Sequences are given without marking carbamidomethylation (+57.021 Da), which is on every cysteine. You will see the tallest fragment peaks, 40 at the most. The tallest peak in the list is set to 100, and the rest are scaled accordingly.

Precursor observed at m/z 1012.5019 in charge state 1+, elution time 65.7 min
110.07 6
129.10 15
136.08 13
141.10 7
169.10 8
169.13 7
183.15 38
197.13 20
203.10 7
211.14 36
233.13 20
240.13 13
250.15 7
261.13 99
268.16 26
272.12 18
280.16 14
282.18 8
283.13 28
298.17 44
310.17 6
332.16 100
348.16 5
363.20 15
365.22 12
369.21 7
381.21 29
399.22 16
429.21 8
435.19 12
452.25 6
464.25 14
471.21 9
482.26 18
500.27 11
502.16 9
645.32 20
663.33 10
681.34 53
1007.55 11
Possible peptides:
#1 M(ox)LAPLSTTY (prob. 99%)
Mods: oxidation on M1; Formula: C45H73N9O15S; Calculated mass: 1011.4947 Da; Precursor mass error: -0.1 ppm; Observed mass: 1011.495 Da; Order taken from the database: M1-L2, S6-T7, T8-Y9
What each peak is: 332.16 [b3] | 261.13 [b2] | 681.34 [y6] | 298.17 [int(PLS)] | 183.15 [int(PL-CO)] | 211.14 [int(PL)] | 283.13 [y2] | 268.16 [b3-CH4SO] | 233.13 [a2] | 197.13 [b2-CH4SO] | 399.22 [int(PLST)] | 280.16 [int(PLS-H2O)] | 136.08 [immonium Y] | 365.22 [b4-CH4SO] | 500.27 [int(PLSTT)] | 663.33 [y6-H2O] | 471.21 [y4] | 282.18 [int(LAP)] | 429.21 [b4] | 169.10 [int(AP)] | 369.21 [int(APLS)] | 203.10 [int(TT)] | 141.10 [int(AP-CO)]

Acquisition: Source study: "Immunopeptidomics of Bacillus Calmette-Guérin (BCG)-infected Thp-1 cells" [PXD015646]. Sample details: organism: Homo sapiens infected with Mycobacterium bovis BCG; strain: THP-1; material: macrophage-like cells (PMA-differentiated); treatment: infection with BCG-GFP; extract: HLA class I-bound peptides (W6/32 immunoprecipitation); fraction: pooled even HPLC fractions. The peptides under study were measured in the absence of a protease digestion step. Instrument = Orbitrap Fusion Lumos.